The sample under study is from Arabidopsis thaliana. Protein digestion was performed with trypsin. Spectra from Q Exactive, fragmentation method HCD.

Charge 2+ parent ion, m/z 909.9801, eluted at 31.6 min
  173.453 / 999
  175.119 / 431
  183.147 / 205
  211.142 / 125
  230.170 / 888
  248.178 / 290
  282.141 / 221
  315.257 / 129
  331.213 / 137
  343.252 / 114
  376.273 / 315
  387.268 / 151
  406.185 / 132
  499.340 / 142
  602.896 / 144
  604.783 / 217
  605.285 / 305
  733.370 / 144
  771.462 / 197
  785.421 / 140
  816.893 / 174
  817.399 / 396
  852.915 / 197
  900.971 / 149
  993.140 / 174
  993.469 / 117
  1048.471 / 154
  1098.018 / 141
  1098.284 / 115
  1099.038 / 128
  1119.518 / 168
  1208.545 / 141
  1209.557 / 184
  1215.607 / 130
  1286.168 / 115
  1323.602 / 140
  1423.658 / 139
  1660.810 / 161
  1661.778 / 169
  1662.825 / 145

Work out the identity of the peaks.
230.170	intact tag
175.119	y1
771.462	y7
1119.518	b8
1048.471	b7
387.268	y3
900.971	parent-H2O^2
733.370	b4
331.213	b1
1215.607	y11

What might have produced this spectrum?
(+229.16)-TC(+57.02)IEAEDAVVDVLR, 99%

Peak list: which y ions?
y1, y3, y7 and y11.

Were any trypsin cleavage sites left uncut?
No.

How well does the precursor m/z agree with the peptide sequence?
m/z calculated: 909.9771. Resulting error: +3.3 ppm.